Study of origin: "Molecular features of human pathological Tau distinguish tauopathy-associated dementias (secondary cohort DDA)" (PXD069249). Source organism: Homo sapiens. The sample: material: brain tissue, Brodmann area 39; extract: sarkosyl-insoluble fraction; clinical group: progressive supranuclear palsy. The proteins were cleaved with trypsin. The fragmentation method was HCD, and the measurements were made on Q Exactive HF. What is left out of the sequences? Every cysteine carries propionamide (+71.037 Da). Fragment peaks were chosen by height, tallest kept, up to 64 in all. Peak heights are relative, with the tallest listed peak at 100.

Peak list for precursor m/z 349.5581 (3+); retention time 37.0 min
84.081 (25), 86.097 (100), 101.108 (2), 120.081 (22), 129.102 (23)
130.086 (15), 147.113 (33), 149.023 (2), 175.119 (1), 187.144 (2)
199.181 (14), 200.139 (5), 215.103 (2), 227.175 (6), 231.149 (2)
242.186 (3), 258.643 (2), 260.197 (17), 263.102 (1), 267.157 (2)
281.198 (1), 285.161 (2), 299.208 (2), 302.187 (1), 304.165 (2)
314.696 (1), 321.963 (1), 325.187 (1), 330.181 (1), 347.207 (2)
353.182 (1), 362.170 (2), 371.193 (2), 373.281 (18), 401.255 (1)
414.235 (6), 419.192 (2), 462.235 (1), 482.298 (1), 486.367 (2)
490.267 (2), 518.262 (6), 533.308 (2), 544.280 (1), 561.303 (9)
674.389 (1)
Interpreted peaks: 147.113 y1 +K | 260.197 y2 +L | 373.281 y3 +L | 187.144 y3 2+ | 486.367 y4 +I | 200.139 b2 +AK | 299.208 b3 +V | 414.235 b4 +D | 561.303 b5 +F | 674.389 b6 +I | 129.102 y1-H2O | 130.086 y1-NH3 | 242.186 y2-H2O | 281.198 b3-H2O | 544.280 b5-NH3 | 533.308 a5 | 199.181 internal IL-CO | 215.103 internal VD | 227.175 internal IL | 263.102 internal DF | 362.170 internal VDF | 490.267 internal KVDF | 84.081 immonium K-NH3 | 86.097 immonium L/I | 101.108 immonium K | 120.081 immonium F
Candidates:
- AKVDFILLK [0.99]
Explained intensity: 90%; Bond coverage: 7 of 8; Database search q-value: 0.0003; Source protein: Tenascin-R (TNR, Q92752); Species: Homo sapiens; Observed mass: 1045.652 Da; Stretches of unproven order: A1-K2